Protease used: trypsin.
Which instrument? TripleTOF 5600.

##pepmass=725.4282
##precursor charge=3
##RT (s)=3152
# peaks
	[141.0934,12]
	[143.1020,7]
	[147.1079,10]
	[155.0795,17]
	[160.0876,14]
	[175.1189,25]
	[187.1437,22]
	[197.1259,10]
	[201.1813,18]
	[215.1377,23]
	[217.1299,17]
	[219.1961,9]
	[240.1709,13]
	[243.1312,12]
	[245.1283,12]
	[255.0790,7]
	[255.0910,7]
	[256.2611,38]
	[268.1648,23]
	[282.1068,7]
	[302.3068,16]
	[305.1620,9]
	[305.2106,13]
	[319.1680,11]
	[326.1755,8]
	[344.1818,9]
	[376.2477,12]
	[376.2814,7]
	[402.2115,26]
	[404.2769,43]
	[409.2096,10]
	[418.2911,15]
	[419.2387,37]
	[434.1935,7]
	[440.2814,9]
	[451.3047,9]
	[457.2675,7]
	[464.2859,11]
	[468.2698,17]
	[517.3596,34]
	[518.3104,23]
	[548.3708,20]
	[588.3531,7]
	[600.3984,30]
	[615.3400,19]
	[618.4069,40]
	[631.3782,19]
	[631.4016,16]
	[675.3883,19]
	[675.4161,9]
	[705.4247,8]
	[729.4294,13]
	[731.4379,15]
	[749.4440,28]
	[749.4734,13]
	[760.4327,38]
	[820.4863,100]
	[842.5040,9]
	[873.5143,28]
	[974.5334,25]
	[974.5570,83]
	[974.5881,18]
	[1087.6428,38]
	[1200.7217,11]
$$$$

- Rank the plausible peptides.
    (itraq8)-VLTMAPGLITLEIVPFR [99%]

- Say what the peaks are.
  155.0795 [PG internal], 175.1189 [y1], 187.1437 [LT-CO internal], 197.1259 [VP internal], 215.1377 [LT internal], 243.1312 [LE internal], 245.1283 [PF internal], 268.1648 [PGL internal], 305.1620 [y2-NH3], 305.2106 [whole tag], 344.1818 [TLE internal], 376.2814 [a1], 402.2115 [y3-NH3], 404.2769 [b1], 419.2387 [y3], 517.3596 [b2], 518.3104 [y4], 600.3984 [b3-H2O], 618.4069 [b3], 631.4016 [y5], 731.4379 [b4-H2O], 749.4440 [b4], 760.4327 [y6], 820.4863 [b5], 873.5143 [y7], 974.5570 [b7], 1087.6428 [b8], 1200.7217 [b9]